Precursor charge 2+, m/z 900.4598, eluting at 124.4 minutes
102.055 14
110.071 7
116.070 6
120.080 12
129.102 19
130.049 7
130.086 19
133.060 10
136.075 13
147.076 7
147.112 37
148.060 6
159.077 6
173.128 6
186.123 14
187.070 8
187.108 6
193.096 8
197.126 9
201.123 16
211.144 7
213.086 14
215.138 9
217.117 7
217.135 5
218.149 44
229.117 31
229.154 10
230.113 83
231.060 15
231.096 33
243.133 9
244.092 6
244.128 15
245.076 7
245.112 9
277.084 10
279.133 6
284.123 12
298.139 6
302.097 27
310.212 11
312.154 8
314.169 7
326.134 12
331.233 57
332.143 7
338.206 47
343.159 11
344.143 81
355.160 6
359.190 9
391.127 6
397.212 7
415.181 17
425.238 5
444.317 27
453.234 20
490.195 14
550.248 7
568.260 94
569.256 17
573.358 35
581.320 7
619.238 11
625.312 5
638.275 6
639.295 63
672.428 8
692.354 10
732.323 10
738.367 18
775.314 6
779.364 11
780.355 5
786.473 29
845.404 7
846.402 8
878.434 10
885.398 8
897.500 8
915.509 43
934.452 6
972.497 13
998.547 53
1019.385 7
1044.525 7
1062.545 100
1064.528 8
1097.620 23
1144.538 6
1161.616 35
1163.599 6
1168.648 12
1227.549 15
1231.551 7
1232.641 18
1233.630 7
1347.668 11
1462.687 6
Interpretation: [Gln->pyro-Glu]-QIIDDAVM[Oxidation]ENVEILAK
Estimated probability: 99%
Alternative assignments: none found
Molecular formula: C78H130N18O28S | Calculated mass: 1798.9023 Da | Precursor error: +1.5 ppm | Bonds covered: 13 of 15 | Protein match: Aspartyl/glutamyl-tRNA(Asn/Gln) amidotransferase subunit C (gatC, A0ABX6J8X1) | Species: Blautia producta | Measured neutral mass: 1798.905 Da
Marked peaks: [(102.055, "imm. E"), (129.102, "y1-H2O"), (130.086, "y1-NH3"), (147.112, "y1"), (159.077, "int. DA-CO"), (187.070, "int. DA"), (197.126, "a2"), (201.123, "y2-NH3"), (215.138, "int. EI-CO"), (218.149, "y2"), (229.117, "int. ID"), (231.060, "int. DD"), (243.133, "int. EI"), (244.092, "int. EN"), (277.084, "int. M[Oxidation]E"), (302.097, "int. DDA"), (310.212, "a3"), (331.233, "y3"), (338.206, "b3"), (343.159, "int. ENV"), (344.143, "int. IDD"), (391.127, "int. M[Oxidation]EN"), (415.181, "int. IDDA"), (425.238, "a4"), (444.317, "y4"), (453.234, "b4"), (490.195, "int. VM[Oxidation]EN"), (550.248, "b5-H2O"), (568.260, "b5"), (573.358, "y5"), (639.295, "b6"), (672.428, "y6"), (738.367, "b7"), (786.473, "y7"), (885.398, "b8"), (897.500, "y8-H2O"), (915.509, "y8"), (998.547, "y9-CH4SO"), (1044.525, "y9-H2O"), (1062.545, "y9"), (1097.620, "y10-CH4SO"), (1161.616, "y10"), (1168.648, "y11-CH4SO"), (1227.549, "b11"), (1232.641, "y11"), (1347.668, "y12"), (1462.687, "y13")]

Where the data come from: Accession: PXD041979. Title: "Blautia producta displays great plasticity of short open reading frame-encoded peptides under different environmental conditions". Material from Blautia producta ATCC 27340 = DSM 2950 was analysed. Proteins were digested with trypsin. Fragmentation used: HCD.